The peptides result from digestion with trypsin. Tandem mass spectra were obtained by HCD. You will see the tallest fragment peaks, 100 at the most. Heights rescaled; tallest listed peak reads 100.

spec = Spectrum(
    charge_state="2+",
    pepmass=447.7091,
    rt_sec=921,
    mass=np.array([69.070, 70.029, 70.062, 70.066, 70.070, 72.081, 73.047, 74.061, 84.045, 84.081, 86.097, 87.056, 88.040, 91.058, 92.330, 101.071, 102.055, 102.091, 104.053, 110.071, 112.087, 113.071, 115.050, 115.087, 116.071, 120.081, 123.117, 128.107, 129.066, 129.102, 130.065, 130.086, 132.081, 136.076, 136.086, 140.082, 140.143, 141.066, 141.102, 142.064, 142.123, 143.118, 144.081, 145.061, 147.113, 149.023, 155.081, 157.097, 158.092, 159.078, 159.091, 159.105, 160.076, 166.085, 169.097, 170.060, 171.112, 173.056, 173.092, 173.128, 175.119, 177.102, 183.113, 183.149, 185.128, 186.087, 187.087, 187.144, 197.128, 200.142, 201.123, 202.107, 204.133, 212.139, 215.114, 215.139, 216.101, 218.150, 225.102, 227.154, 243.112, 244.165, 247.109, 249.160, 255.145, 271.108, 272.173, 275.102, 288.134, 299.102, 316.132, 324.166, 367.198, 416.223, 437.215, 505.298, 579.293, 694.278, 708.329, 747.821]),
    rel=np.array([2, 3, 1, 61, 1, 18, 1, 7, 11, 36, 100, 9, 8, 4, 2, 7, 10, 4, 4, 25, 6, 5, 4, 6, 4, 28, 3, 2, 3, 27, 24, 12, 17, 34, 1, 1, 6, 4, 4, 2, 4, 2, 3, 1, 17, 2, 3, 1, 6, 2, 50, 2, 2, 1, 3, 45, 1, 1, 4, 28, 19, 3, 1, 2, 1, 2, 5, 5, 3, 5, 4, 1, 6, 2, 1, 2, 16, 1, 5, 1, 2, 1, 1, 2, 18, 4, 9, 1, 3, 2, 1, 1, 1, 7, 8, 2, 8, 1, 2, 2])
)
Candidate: WEYGSPR
Probability: 95%
PTMs: none
Chemical formula: C41H55N11O12
Calculated monoisotopic mass: 893.4032 Da
Precursor error: +0.5 ppm
Matched intensity: 29%
Backbone bonds with an ion: 5 of 6
Precursor neutral mass: 893.404 Da
Residues the ladder does not order: G4-S5
Fragment ions:
imm(P) 70.066
imm(W) 159.091
imm(Y) 136.076
y1 175.119
y2-NH3 255.145
imm(E-H2O) 84.045
imm(E) 102.055
y2 272.173
y5 579.293
y4 416.223
y1-NH3 158.092
imm(R-NH3) 112.087
a2 288.134
y6 708.329
b2 316.132